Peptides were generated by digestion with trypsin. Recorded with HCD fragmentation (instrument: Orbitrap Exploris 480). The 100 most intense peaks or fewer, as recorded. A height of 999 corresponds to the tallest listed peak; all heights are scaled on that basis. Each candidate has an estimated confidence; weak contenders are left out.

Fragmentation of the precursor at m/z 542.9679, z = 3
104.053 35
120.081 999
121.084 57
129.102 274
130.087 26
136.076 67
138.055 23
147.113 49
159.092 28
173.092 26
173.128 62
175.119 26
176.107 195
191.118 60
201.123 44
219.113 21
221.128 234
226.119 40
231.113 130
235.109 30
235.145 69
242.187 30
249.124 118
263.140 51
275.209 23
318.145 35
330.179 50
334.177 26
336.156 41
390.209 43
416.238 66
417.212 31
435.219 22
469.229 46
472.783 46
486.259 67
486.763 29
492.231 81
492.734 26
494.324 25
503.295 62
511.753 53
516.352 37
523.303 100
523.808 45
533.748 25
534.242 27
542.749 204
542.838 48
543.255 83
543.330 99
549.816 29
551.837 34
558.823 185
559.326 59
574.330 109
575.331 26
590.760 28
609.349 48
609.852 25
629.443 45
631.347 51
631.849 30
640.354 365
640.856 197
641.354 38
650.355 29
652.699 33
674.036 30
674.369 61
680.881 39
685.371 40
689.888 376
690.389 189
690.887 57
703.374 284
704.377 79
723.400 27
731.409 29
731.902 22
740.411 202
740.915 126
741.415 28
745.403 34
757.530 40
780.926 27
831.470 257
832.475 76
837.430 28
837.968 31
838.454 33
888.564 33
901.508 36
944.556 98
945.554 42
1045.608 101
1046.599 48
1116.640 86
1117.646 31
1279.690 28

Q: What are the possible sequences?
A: FTVYATLKEALQSR
P(correct): 0.99

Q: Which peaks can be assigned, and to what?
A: 175.119 -> y1 | 390.209 -> y3 | 503.295 -> y4 | 574.330 -> y5 | 703.374 -> y6 | 831.470 -> y7 | 416.238 -> y7^2+ | 944.556 -> y8 | 472.783 -> y8^2+ | 1045.608 -> y9 | 523.303 -> y9^2+ | 1116.640 -> y10 | 558.823 -> y10^2+ | 1279.690 -> y11 | 640.354 -> y11^2+ | 689.888 -> y12^2+ | 740.411 -> y13^2+ | 249.124 -> b2 | 685.371 -> y6-H2O | 549.816 -> y10-H2O^2+ | 631.347 -> y11-H2O^2+ | 680.881 -> y12-H2O^2+ | 731.409 -> y13-H2O^2+ | 231.113 -> b2-H2O | 330.179 -> b3-H2O | 674.369 -> b12-H2O^2+ | 221.128 -> a2 | 173.092 -> AT internal | 173.128 -> TV-CO internal | 201.123 -> TV internal | 235.109 -> YA internal | 235.145 -> VY-CO internal | 242.187 -> LK internal | 263.140 -> VY internal | 318.145 -> YAT-H2O internal | 334.177 -> VYA internal | 336.156 -> YAT internal | 120.081 -> imm F | 136.076 -> imm Y | 121.084 -> imm F M+1 | 523.808 -> y9^2+ M+1 | 559.326 -> y10^2+ M+1 | 575.331 -> y5 M+1 | 631.849 -> y11-H2O^2+ M+1 | 640.856 -> y11^2+ M+1 | 641.354 -> y11^2+ M+2 | 690.389 -> y12^2+ M+1 | 690.887 -> y12^2+ M+2 | 704.377 -> y6 M+1 | 740.915 -> y13^2+ M+1 | 741.415 -> y13^2+ M+2 | 832.475 -> y7 M+1 | 945.554 -> y8 M+1 | 1117.646 -> y10 M+1

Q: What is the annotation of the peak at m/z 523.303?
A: You are looking at y9^2+ at m/z 523.303, which corresponds to the last 9 residues (TLKEALQSR), charge 2+.

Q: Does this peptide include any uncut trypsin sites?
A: The count is 1, after K8.

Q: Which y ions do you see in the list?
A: y1, y3, y4, y5, y6, y7, y8, y9, y10, y11, y12 and y13.